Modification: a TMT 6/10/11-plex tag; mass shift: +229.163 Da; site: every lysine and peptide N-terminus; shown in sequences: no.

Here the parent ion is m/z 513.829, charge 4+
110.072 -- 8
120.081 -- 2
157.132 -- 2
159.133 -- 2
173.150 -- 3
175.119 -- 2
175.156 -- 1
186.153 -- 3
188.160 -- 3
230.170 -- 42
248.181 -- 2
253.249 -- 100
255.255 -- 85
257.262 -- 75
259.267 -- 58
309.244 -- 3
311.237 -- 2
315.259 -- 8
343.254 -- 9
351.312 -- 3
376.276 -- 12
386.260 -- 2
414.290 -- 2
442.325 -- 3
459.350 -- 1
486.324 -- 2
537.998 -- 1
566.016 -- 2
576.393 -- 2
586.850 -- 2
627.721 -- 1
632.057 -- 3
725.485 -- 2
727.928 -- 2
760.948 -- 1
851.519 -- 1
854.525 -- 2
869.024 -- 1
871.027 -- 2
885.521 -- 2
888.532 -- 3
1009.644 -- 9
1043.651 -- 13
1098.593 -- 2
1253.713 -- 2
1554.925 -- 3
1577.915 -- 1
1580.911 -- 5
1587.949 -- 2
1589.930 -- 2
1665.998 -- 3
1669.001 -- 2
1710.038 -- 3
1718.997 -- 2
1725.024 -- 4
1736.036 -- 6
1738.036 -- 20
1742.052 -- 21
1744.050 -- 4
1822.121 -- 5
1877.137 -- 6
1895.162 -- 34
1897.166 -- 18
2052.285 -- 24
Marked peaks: 376.276 (y1 +K) | 1009.644 (y4 +EFK) | 1253.713 (y6 +ED) | 1710.038 (y8 +VK) | 343.254 (b1 +L) | 442.325 (b2 +V) | 1043.651 (b5 +KED) | 586.850 (b6^2 +E) | 315.259 (a1) | 2052.285 (precursor) | 120.081 (F immonium) | 230.170 (cleaved tag)
Proposed sequence: LVKEDEFKK
P(correct): 0.90
Calculated mass: 2051.2802 Da; From protein: EF-hand domain-containing protein (KIW84_074077, A0A9D4VT33); Location: 313-321; Precursor neutral mass: 2051.287 Da; Order not shown by the fragments: E4-D5, F7-K8

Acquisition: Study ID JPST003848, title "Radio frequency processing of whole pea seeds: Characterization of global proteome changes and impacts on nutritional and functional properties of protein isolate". In terms of species, the sample is from Lathyrus oleraceus subsp. oleraceus. Experimental condition: material: seed protein isolate. Protease used: trypsin. MS used: Q Exactive.